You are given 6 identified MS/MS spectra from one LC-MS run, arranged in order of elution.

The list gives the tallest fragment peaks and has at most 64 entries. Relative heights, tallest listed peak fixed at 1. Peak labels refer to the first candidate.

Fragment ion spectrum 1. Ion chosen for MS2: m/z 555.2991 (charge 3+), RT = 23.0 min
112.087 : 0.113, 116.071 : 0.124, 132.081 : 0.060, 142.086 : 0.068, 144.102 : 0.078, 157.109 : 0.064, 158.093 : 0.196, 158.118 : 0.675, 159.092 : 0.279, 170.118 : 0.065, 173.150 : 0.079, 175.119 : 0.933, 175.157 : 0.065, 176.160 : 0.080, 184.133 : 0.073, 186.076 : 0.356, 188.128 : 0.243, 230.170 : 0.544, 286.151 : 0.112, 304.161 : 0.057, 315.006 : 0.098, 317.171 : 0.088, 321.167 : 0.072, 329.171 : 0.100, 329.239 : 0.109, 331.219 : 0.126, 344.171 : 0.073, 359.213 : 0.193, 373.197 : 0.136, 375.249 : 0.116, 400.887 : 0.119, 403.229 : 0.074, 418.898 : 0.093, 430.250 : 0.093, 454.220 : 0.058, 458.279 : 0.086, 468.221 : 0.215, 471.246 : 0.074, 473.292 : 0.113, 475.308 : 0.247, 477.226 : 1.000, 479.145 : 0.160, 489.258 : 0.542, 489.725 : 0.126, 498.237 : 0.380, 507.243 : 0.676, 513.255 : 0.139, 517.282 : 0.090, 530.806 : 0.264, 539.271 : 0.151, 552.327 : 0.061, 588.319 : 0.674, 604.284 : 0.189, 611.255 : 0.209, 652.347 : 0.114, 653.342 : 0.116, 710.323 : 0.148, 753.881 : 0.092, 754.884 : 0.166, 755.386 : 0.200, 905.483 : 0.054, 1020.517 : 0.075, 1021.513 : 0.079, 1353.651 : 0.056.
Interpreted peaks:
175.119 → y1
489.258 → y3
604.284 → y4
653.342 → y9(2+)
359.213 → b1
430.250 → b2
517.282 → b3
588.319 → b4
473.292 → b5(2+)
530.806 → b6(2+)
652.347 → b8(2+)
157.109 → y1-H2O
158.093 → y1-NH3
344.171 → y2-NH3
471.246 → y3-H2O
331.219 → a1
112.087 → immonium R-NH3
159.092 → immonium W
230.170 → cleaved tag
Likeliest peptide: (tmt)-EASAK(tmt)DDQWR
Probability correct: 99%
Runners-up: nothing close
Protein's organism: Mus musculus

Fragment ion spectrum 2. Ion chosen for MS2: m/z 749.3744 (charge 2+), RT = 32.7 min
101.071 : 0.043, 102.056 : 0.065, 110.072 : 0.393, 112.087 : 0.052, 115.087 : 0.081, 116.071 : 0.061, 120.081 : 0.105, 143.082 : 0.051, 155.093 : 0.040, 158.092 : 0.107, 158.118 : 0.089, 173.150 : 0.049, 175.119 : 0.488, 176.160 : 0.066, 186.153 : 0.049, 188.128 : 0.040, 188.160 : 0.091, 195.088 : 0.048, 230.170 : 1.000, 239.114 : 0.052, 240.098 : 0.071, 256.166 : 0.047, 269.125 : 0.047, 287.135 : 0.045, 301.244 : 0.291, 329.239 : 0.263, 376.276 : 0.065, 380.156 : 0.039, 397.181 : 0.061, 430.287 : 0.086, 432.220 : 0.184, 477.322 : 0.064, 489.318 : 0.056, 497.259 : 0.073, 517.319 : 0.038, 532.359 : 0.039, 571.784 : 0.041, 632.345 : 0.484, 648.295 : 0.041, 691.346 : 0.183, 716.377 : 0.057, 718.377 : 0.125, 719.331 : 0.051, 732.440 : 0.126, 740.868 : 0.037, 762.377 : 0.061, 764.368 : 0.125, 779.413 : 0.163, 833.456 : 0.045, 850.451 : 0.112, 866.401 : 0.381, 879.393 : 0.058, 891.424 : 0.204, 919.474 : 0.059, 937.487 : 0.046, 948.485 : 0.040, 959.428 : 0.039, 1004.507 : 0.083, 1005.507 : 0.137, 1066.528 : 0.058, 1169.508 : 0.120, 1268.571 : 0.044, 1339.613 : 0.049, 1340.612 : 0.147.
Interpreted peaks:
175.119 → y1
432.220 → y3
648.295 → y5
719.331 → y6
866.401 → y7
1169.508 → y10
329.239 → b1
430.287 → b2
517.319 → b3
632.345 → b4
779.413 → b5
850.451 → b6
937.487 → b7
1066.528 → b8
158.092 → y1-NH3
287.135 → y2-NH3
919.474 → b7-H2O
301.244 → a1
101.071 → immonium Q
102.056 → immonium E
112.087 → immonium R-NH3
120.081 → immonium F
230.170 → cleaved tag
Likeliest peptide: (tmt)-VTSDFASEQER
Probability correct: 99%
Runners-up: nothing close
Protein's organism: Mus musculus

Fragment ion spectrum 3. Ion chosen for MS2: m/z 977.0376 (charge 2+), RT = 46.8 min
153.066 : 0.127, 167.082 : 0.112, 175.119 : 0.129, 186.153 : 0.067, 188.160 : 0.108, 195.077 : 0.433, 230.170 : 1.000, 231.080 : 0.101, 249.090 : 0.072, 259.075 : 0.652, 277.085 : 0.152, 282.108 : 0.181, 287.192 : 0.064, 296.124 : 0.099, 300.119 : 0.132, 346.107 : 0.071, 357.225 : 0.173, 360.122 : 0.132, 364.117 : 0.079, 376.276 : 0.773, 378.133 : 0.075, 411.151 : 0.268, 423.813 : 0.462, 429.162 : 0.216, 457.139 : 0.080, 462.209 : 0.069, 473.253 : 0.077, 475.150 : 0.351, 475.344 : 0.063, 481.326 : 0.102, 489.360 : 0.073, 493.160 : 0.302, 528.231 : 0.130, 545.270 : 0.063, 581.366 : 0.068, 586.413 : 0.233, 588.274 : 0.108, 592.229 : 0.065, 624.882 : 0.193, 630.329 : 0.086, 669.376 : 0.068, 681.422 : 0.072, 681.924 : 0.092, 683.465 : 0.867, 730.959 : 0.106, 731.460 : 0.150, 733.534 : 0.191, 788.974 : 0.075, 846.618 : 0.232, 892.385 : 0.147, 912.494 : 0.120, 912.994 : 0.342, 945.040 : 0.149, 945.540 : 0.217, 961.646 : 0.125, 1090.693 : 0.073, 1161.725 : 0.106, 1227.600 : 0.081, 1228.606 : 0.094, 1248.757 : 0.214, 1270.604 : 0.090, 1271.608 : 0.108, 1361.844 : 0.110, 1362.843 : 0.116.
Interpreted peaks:
376.276 → y1
733.534 → y2
846.618 → y3
961.646 → y4
1090.693 → y5
1161.725 → y6
581.366 → y6(2+)
1248.757 → y7
624.882 → y7(2+)
1361.844 → y8
681.422 → y8(2+)
730.959 → y9(2+)
277.085 → b2
378.133 → b3
493.160 → b4
592.229 → b5
259.075 → b2-H2O
360.122 → b3-H2O
429.162 → b4-CH4SO
475.150 → b4-H2O
528.231 → b5-CH4SO
249.090 → a2
945.040 → precursor-CH4SO(2+)
346.107 → M(ox)TD-H2O internal
364.117 → M(ox)TD internal
230.170 → cleaved tag
681.924 → y8(2+) isotope
731.460 → y9(2+) isotope
945.540 → precursor-CH4SO(2+) isotope
1362.843 → y8 isotope
Likeliest peptide: (ac)-SM(ox)TDVLSAEDIK(tmt)K(tmt)
Probability correct: 99%
Runners-up: nothing close
Protein's organism: Mus musculus

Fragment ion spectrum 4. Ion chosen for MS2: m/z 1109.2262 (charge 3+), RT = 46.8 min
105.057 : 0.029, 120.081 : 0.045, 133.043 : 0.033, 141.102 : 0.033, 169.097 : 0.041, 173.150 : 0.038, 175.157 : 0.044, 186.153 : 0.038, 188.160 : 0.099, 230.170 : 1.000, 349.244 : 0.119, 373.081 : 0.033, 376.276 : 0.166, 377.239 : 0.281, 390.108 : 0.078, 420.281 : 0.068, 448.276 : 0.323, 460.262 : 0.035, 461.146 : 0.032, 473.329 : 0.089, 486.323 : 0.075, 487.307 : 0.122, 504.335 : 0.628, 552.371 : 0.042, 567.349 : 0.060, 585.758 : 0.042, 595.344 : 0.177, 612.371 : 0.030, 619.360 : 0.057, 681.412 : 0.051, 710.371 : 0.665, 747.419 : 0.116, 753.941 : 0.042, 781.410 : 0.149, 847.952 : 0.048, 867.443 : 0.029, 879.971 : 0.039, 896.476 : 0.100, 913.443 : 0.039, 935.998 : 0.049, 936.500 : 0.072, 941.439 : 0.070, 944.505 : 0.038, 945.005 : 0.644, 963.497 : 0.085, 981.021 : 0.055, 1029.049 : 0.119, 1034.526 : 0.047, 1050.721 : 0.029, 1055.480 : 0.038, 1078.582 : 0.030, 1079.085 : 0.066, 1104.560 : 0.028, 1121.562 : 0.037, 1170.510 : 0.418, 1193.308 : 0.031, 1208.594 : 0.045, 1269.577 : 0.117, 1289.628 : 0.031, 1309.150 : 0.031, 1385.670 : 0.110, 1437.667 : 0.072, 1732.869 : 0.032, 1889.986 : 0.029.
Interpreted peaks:
376.276 → y1
504.335 → y2
619.360 → y3
747.419 → y5
963.497 → y7
1034.526 → y8
1121.562 → y9
1208.594 → y10
847.952 → y12(2+)
896.476 → y13(2+)
945.005 → y14(2+)
1029.049 → y16(2+)
1078.582 → y17(2+)
377.239 → b1
448.276 → b2
595.344 → b3
710.371 → b4
781.410 → b5
941.439 → b6
1055.480 → b7
1170.510 → b8
1269.577 → b9
1437.667 → b11
486.323 → y2-H2O
487.307 → y2-NH3
935.998 → y14-H2O(2+)
936.500 → y14-NH3(2+)
349.244 → a1
420.281 → a2
567.349 → a3
913.443 → a6
141.102 → PA-CO internal
169.097 → PA internal
390.108 → C(cam)ND internal
461.146 → DAC(cam)N internal
552.371 → PPK(tmt) internal
681.412 → PPK(tmt)E internal
120.081 → immonium F
133.043 → immonium C(cam)
230.170 → cleaved tag
1079.085 → y17(2+) isotope
Likeliest peptide: (tmt)-FAFDAC(cam)NDVPAPPK(tmt)ESSASEGADQK(tmt)
Probability correct: 99%
Runners-up: nothing close

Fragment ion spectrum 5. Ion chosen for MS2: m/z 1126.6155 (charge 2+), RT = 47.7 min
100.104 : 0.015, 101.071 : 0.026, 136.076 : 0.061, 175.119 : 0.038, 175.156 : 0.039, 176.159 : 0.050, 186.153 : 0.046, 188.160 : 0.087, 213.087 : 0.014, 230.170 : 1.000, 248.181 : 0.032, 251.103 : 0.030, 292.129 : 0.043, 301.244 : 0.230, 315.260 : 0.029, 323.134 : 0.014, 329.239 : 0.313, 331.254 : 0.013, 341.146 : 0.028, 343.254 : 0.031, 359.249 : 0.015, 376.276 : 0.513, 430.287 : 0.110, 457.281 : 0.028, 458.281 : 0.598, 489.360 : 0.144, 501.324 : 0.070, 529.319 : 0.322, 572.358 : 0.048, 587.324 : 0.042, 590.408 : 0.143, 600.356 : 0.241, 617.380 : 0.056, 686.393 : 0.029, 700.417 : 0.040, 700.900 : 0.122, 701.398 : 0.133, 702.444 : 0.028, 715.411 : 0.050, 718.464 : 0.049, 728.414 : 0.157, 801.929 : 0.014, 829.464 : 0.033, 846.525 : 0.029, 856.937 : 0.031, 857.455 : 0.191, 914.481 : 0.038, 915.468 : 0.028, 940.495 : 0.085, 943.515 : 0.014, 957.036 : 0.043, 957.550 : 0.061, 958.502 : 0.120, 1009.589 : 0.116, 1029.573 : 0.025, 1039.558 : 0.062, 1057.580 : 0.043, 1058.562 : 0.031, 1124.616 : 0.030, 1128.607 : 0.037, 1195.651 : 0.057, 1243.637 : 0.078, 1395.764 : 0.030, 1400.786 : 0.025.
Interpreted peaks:
376.276 → y1
489.360 → y2
590.408 → y3
718.464 → y4
846.525 → y5
1009.589 → y6
1124.616 → y7
1195.651 → y8
1395.764 → y10
329.239 → b1
458.281 → b2
529.319 → b3
600.356 → b4
728.414 → b5
857.455 → b6
958.502 → b7
1057.580 → b8
1128.607 → b9
1243.637 → b10
359.249 → y1-NH3
940.495 → b7-H2O
1039.558 → b8-H2O
301.244 → a1
430.287 → a2
501.324 → a3
572.358 → a4
700.417 → a5
829.464 → a6
1029.573 → a8
292.129 → YQ internal
101.071 → immonium Q
136.076 → immonium Y
230.170 → cleaved tag
Likeliest peptide: (tmt)-VEAAQETVADYQQTIK(tmt)
Probability correct: 99%
Runners-up: nothing close
Protein's organism: Mus musculus

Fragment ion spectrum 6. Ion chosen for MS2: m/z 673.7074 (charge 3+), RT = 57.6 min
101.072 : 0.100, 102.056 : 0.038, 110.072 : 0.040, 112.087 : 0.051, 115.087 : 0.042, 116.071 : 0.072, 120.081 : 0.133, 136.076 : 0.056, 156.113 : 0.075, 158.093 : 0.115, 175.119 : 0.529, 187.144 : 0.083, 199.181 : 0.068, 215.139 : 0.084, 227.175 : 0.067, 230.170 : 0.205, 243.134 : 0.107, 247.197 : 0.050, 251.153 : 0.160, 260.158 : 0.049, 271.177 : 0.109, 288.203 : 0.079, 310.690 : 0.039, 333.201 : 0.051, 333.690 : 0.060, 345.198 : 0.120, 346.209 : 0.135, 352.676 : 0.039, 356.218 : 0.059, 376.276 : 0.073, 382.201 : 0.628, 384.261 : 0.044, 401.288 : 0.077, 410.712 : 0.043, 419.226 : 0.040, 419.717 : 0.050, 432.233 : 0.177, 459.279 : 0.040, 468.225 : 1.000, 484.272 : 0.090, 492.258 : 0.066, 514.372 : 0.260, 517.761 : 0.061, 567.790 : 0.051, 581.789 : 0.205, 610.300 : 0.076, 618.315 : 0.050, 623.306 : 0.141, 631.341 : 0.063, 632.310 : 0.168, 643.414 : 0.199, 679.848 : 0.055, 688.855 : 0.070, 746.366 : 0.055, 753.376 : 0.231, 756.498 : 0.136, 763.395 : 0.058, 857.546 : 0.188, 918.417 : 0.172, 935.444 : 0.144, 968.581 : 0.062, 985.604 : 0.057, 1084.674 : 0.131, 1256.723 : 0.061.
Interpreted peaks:
175.119 → y1
288.203 → y2
401.288 → y3
514.372 → y4
643.414 → y5
756.498 → y6
857.546 → y7
985.604 → y8
1084.674 → y9
1256.723 → y11
345.198 → b1
251.153 → b2(2+)
763.395 → b4
382.201 → b4(2+)
410.712 → b5(2+)
935.444 → b6
468.225 → b6(2+)
517.761 → b7(2+)
581.789 → b8(2+)
632.310 → b9(2+)
688.855 → b10(2+)
753.376 → b11(2+)
158.093 → y1-NH3
271.177 → y2-NH3
384.261 → y3-NH3
968.581 → y8-NH3
484.272 → b2-NH3
631.341 → b3-NH3
746.366 → b4-NH3
918.417 → b6-NH3
623.306 → b9-H2O(2+)
679.848 → b10-H2O(2+)
187.144 → TL-CO internal
199.181 → LL-CO internal
215.139 → TL internal
227.175 → LL internal
243.134 → LE internal
356.218 → LEL internal
101.072 → immonium Q
102.056 → immonium E
112.087 → immonium R-NH3
120.081 → immonium F
230.170 → cleaved tag
Likeliest peptide: (tmt)-DRFDGDVQTLELLLR
Probability correct: 99%
Runners-up: nothing close
Protein's organism: Mus musculus

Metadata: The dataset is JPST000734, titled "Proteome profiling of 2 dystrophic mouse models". The sample was taken from Mus musculus. Digestion was done with trypsin. The fragmentation method was HCD, and the measurements were made on Q Exactive.